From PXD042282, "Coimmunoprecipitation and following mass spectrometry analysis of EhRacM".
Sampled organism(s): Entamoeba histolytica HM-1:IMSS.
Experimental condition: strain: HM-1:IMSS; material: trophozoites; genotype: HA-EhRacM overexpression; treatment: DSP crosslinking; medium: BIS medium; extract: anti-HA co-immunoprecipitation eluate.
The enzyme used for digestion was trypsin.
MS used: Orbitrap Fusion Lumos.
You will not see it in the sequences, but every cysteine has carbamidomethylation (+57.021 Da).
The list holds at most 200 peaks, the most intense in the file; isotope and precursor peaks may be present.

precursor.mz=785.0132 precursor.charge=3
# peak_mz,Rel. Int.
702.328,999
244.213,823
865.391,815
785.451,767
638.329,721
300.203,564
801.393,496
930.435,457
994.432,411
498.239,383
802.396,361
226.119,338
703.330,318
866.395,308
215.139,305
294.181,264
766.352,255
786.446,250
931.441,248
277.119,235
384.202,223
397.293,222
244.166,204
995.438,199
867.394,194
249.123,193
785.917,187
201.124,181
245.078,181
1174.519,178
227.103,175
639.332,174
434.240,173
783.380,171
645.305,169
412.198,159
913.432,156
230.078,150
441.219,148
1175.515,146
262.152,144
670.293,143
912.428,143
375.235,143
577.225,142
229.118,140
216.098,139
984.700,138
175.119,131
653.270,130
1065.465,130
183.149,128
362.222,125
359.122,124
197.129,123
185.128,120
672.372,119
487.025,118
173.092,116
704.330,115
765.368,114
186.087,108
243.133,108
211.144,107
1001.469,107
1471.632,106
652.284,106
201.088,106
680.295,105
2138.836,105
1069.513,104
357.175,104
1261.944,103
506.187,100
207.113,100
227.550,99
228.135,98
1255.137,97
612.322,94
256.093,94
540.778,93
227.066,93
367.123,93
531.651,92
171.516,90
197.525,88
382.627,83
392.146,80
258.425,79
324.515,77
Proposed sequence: GPAWGNSLFEDNAEYGFGM[Oxidation]FK [secure]
Modifications: oxidation on M19
Elemental formula: C108H145N25O33S
Mass error: +0.9 ppm
Bond coverage: 14 of 20
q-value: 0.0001
Organism: Entamoeba histolytica
Measured neutral mass: 2352.018 Da
Peak annotations: [(226.12, "b3"), (294.18, "y2"), (359.12, "internal EDN"), (384.20, "a4"), (392.15, "internal FED"), (412.20, "b4"), (434.24, "y4-64"), (441.22, "y3"), (498.24, "y4"), (506.19, "internal FEDN"), (638.33, "y6-64"), (639.33, "y6-64+i"), (645.31, "y5"), (652.28, "b7-18"), (653.27, "b7-17"), (670.29, "b7"), (702.33, "y6"), (703.33, "y6+i"), (704.33, "y6+2i"), (765.37, "b8-18"), (766.35, "b8-17"), (783.38, "b8"), (801.39, "y7-64"), (802.40, "y7-64+i"), (865.39, "y7"), (866.40, "y7+i"), (867.39, "y7+2i"), (912.43, "b9-18"), (913.43, "b9-17"), (930.44, "b9"), (931.44, "b9+i"), (994.43, "y8"), (995.44, "y8+i"), (1001.47, "y9-64"), (1065.47, "y9"), (1174.52, "b11"), (1175.52, "b11+i"), (1471.63, "b14-17")]